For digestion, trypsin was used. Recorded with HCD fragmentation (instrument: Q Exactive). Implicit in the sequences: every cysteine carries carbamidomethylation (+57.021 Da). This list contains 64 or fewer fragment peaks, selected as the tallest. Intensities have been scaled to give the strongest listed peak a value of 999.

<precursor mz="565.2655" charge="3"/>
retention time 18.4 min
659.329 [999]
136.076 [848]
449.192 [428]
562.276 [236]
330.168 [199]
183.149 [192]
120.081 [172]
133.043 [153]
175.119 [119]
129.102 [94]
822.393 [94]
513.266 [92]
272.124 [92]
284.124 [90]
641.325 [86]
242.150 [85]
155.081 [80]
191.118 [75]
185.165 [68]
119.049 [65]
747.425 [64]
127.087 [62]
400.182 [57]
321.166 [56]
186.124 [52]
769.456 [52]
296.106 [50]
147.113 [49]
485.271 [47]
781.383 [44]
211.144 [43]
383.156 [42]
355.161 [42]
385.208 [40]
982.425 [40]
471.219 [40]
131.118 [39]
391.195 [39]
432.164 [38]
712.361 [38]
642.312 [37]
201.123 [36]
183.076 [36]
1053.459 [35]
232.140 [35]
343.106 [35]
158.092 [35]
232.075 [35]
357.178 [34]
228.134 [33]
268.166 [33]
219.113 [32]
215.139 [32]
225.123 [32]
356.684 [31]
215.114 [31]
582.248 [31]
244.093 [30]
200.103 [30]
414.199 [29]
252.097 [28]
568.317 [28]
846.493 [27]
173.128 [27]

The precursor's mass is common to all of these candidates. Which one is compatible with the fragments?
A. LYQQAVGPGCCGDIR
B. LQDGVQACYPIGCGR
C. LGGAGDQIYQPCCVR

The answer is B, LQDGVQACYPIGCGR. Ion types: b and y; matched: 1 for A, 15 for B and 5 for C.

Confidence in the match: 0.99
Peak annotations:
175.12 → y1
232.14 → y2
449.19 → y4
562.28 → y5
659.33 → y6
330.17 → y6(2+)
822.39 → y7
982.43 → y8
1053.46 → y9
242.15 → b2
357.18 → b3
414.20 → b4
513.27 → b5
641.33 → b6
712.36 → b7
158.09 → y1-17
215.11 → y2-17
432.16 → y4-17
225.12 → b2-17
485.27 → a5
183.15 → int(PI-28)
200.10 → int(QA)
211.14 → int(PI)
228.13 → int(VQ)
232.08 → int(AC)
244.09 → int(QD)
268.17 → int(PIG)
272.12 → int(DGV)
400.18 → int(QDGV)
133.04 → imm C(cam)
136.08 → imm Y